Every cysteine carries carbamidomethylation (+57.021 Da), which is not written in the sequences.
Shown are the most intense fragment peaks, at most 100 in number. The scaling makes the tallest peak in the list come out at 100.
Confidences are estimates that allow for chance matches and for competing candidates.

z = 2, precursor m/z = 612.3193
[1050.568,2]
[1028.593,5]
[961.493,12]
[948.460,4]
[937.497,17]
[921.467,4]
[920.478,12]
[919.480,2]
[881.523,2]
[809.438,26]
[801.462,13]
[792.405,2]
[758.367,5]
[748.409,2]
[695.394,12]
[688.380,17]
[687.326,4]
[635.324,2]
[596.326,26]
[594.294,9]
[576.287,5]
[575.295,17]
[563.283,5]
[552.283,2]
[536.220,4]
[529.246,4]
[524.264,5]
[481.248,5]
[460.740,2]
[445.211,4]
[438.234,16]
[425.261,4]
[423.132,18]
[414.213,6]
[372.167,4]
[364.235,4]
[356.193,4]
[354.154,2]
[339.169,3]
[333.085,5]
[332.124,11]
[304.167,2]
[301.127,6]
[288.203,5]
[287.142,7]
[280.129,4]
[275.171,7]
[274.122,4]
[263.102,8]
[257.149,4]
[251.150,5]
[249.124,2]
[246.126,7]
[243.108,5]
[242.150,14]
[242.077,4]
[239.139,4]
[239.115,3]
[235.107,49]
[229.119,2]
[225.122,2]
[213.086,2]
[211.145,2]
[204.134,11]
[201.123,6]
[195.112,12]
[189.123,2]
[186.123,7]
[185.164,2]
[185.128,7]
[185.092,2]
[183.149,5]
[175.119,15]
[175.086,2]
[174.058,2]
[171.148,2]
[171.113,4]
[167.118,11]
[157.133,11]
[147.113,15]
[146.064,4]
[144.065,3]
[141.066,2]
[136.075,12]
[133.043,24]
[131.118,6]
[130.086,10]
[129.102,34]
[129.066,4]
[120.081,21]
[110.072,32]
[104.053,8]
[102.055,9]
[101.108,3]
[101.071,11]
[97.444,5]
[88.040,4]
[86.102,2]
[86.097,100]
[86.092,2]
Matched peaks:
- 175.119: y1
- 288.203: y2
- 425.261: y3
- 596.326: y5
- 695.394: y6
- 809.438: y7
- 937.497: y8
- 174.058: b1
- 287.142: b2
- 529.246: b4
- 792.405: y7-NH3
- 920.478: y8-NH3
- 460.740: y8-NH3++
- 146.064: a1
- 356.193: int. IQN
- 86.097: imm(L/I)
- 101.071: imm(Q)
- 104.053: imm(M)
- 110.072: imm(H)
Top candidate: [Acetyl]-MIQNVGNHLR
Estimated confidence: 0.99
Chemical formula: C51H86N18O15S
Error: -0.0 ppm
Matched intensity: 34%
Bonds covered: 8 of 9
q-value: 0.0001
Taxon: Mus musculus
Observed mass: 1222.624 Da
Stretches of unproven order: G6-N7

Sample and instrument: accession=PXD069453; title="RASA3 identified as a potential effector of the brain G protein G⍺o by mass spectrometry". The biological material was derived from Mus musculus. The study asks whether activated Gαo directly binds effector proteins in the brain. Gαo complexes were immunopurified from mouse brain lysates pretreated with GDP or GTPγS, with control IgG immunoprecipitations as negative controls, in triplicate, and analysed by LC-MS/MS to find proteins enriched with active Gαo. Sample conditions: material: whole brain lysate immunoprecipitate; treatment: control IgG IP; extract: gel plug in-gel tryptic digest. Peptides were generated by digestion with trypsin. MS2 spectra: HCD, acquired on Q Exactive Plus.